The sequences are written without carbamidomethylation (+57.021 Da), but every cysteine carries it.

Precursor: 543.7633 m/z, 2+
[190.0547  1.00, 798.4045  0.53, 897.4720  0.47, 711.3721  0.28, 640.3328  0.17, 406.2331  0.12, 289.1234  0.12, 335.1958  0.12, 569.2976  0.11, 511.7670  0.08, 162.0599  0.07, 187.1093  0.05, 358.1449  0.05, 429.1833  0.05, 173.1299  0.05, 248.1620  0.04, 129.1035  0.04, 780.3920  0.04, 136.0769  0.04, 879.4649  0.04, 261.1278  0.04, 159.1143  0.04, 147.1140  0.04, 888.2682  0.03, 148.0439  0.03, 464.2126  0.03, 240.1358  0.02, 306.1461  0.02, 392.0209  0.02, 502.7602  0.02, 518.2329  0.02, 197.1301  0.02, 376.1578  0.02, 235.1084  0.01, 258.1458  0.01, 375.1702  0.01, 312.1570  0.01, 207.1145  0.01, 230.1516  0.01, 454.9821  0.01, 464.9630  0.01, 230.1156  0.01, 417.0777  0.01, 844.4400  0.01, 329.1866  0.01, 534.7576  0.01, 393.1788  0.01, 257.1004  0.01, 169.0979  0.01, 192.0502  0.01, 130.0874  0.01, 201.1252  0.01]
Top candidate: (+42.01)-M(+15.99)VSAAYASTK [99%]
Modified residues: acetylation on the N-terminus and oxidation on M1
Chemical formula: C46H75N11O17S
Precursor mass error: +5.3 ppm
Backbone bonds with an ion: 9 of 9
Species: Homo sapiens
Measured neutral mass: 1085.512 Da
Order not fixed by the main ion series: none
Annotated peaks: 129.1035: y1-18; 130.0874: y1-17; 136.0769: Imm-Y; 147.1140: y1; 159.1143: int VS-28; 162.0599: a1; 169.0979: int VS-18; 187.1093: int VS; 190.0547: b1; 207.1145: int AY-28; 230.1156: int SAA; 230.1516: y2-18; 235.1084: int AY; 240.1358: int VSA-18; 248.1620: y2; 258.1458: int VSA; 261.1278: a2; 289.1234: b2; 306.1461: int AAY; 312.1570: y6-17(2+); 329.1866: int VSAA; 335.1958: y3; 358.1449: b3-18; 376.1578: b3; 393.1788: int SAAY; 406.2331: y4; 429.1833: b4-18; 511.7670: precursor-64(2+); 518.2329: b5; 534.7576: precursor-18(2+); 569.2976: y5; 640.3328: y6; 711.3721: y7; 780.3920: y8-18; 798.4045: y8; 879.4649: y9-18; 897.4720: y9

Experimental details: Sample organism: Homo sapiens. How were the ions fragmented? By HCD.